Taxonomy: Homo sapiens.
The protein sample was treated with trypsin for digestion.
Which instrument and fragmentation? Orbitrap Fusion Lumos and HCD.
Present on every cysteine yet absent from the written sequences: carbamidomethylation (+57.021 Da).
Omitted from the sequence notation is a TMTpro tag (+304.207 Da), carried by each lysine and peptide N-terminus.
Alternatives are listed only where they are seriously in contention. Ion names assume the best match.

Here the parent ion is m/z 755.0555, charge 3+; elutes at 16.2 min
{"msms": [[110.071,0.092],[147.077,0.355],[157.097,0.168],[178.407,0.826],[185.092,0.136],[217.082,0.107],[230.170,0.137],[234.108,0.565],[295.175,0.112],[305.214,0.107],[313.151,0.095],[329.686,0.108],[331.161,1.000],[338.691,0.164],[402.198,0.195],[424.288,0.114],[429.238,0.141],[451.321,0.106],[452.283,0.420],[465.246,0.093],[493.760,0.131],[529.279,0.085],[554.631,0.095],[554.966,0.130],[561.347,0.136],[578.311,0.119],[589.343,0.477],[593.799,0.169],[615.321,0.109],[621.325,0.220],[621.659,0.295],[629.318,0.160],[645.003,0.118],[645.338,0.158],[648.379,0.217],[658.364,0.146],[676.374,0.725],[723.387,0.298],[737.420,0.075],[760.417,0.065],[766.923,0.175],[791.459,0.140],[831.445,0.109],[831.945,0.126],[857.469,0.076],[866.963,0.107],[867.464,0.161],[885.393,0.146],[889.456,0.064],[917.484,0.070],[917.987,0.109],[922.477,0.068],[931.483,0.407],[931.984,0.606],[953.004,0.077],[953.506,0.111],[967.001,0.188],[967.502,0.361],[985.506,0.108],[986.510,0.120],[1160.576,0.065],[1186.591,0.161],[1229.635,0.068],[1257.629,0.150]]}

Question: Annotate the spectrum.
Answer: [(147.077, "y1"), (234.108, "y2"), (331.161, "y3"), (402.198, "y4"), (452.283, "b1"), (589.343, "b2"), (295.175, "b2²⁺"), (676.374, "b3"), (338.691, "b3²⁺"), (985.506, "b6"), (766.923, "b8²⁺"), (831.445, "b9²⁺"), (866.963, "b10²⁺"), (931.483, "b11²⁺"), (967.001, "b12²⁺"), (217.082, "y2-NH3"), (313.151, "y3-H2O"), (658.364, "b3-H2O"), (329.686, "b3-H2O²⁺"), (967.502, "b6-H2O"), (922.477, "b11-H2O²⁺"), (424.288, "a1"), (561.347, "a2"), (648.379, "a3"), (157.097, "int(SP-CO)"), (185.092, "int(SP)"), (760.417, "int(PDKD)"), (857.469, "int(PPDKD)"), (889.456, "int(PDKDE)"), (986.510, "int(PPDKDE)"), (110.071, "immonium H"), (305.214, "intact tag"), (831.945, "b9²⁺ M+1"), (867.464, "b10²⁺ M+1"), (931.984, "b11²⁺ M+1")]

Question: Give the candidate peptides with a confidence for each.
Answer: {"FHSPPDKDEAEAPSQ": "99%"}